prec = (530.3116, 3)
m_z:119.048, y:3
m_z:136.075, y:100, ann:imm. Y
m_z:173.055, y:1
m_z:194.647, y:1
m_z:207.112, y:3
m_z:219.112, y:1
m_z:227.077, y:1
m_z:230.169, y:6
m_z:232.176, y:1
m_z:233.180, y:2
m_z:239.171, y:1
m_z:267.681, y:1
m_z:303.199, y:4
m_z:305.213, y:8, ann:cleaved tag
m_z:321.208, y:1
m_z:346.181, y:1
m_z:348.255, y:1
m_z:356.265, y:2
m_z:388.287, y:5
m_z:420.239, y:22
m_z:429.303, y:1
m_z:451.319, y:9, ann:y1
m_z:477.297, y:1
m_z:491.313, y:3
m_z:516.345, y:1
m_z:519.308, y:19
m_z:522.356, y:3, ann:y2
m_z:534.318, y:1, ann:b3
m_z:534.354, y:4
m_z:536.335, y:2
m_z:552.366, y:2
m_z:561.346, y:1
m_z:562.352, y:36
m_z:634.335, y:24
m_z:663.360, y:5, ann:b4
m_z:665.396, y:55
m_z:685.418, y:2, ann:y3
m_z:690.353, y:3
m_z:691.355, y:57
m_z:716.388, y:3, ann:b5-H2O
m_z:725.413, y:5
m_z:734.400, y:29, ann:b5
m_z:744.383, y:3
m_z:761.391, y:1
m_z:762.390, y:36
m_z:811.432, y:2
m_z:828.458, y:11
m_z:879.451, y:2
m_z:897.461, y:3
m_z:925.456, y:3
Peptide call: [TMTpro]-SAAEAVAYAK[TMTpro]
Assignment confidence: almost certain, 99%
Modified residues: a TMTpro tag on the N-terminus and a TMTpro tag on K10 | Precursor mass error: +0.8 ppm | Share of listed intensity explained: 32% | Bond coverage: 6 of 9 | Observed mass: 1587.913 Da | Residues the ladder does not order: S1-A3, V6-A7

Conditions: The peptides result from digestion with trypsin. Instrument = Orbitrap Exploris 480. Fragments with a clear isotope pattern were recalculated as singly charged ions.